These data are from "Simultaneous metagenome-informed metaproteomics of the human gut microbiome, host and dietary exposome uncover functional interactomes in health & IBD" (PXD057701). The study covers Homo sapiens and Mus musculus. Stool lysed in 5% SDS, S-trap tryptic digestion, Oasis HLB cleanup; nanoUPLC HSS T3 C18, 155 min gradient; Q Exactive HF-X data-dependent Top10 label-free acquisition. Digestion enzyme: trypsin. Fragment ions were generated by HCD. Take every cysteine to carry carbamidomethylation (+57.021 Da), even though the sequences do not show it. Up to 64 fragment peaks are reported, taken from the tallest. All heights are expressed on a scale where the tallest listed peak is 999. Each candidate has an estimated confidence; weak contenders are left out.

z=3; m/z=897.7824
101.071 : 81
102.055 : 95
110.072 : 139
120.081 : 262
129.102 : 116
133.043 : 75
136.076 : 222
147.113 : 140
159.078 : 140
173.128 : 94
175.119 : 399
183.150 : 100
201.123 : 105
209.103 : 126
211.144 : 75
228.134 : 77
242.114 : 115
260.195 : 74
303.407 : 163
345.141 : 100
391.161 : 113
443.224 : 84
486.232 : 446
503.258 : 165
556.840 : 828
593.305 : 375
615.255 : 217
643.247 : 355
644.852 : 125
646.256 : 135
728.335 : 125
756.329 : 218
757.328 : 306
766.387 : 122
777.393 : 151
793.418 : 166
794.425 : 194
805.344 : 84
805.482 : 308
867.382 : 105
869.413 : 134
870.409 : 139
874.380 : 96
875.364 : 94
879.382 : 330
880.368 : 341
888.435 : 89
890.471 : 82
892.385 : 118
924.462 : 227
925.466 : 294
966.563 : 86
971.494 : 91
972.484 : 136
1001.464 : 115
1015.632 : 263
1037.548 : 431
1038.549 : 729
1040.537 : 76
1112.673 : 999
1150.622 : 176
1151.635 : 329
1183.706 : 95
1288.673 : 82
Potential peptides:
- ASADFQNASPMTGTEAPPLPTFSLLK | fairly confident
Chemical formula: C120H187N29O39S | Theoretical neutral mass: 2690.3262 Da | Error: -0.3 ppm | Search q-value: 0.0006 | Source protein: Chloride channel accessory 3B (Clca3b, E9PUL3) | Protein positions: 278-303 | Observed mass: 2690.325 Da | Order not fixed by the main ion series: A1-S2, A3-D4, F5-A8, P10-E15, P18-L19, P20-L24
Assigned peaks: 101.07 Q immonium, 102.06 E immonium, 120.08 F immonium, 129.10 y1-H2O, 147.11 y1, 159.08 b2, 260.20 y2, 345.14 b4, 391.16 DFQ internal, 556.84 y10++, 805.34 b8, 805.48 y7, 874.38 b9-H2O, 875.36 b9-NH3, 892.39 b9, 1015.63 y9, 1112.67 y10, 1183.71 y11